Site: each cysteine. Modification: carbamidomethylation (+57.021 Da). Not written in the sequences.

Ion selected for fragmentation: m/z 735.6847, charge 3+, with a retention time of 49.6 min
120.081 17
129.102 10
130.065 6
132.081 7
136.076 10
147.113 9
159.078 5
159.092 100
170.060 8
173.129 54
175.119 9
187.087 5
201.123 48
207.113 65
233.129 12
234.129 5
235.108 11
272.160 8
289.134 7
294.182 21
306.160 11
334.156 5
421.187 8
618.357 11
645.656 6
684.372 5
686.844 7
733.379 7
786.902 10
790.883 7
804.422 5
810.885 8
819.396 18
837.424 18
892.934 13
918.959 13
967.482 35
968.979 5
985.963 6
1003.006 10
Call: SFWFGPNNDKNDVYNIFK
Chance of being right: 90%
Other candidates: none
Chemical formula: C104H141N25O29
Mass error: -0.2 ppm
Intensity explained: 51%
Cleavages seen: 7 of 17
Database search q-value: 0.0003
Protein: Alpha-2-macroglobulin isoform X1 (LOC106612540, A0ABM3FAX4)
Position in protein: 686-703
Taxon: Salmo salar
Residues the ladder does not order: S1-F2, P6-V13, Y14-I16
Ions assigned: 159.092 -> immonium W, 207.113 -> a2, 294.182 -> y2, 819.396 -> y14^2, 120.081 -> immonium F, 892.934 -> y15^2, 235.108 -> b2, 306.160 -> int(FW-CO), 129.102 -> y1-H2O, 136.076 -> immonium Y, 147.113 -> y1, 810.885 -> y14-NH3^2, 421.187 -> b3, 790.883 -> y13^2, 334.156 -> int(FW), 684.372 -> y5

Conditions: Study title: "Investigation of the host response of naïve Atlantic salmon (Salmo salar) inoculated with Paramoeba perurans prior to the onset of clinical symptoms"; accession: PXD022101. Organism: Salmo salar. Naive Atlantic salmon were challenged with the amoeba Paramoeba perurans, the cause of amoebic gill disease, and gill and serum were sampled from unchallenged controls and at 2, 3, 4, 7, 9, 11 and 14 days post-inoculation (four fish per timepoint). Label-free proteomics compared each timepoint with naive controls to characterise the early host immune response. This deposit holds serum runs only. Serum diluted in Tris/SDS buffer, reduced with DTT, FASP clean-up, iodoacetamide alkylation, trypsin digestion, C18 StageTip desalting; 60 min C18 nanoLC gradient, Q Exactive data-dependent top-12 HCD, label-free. The sample: material: blood serum. Proteolysis: trypsin. The spectra come from Q Exactive, and fragmentation was by HCD.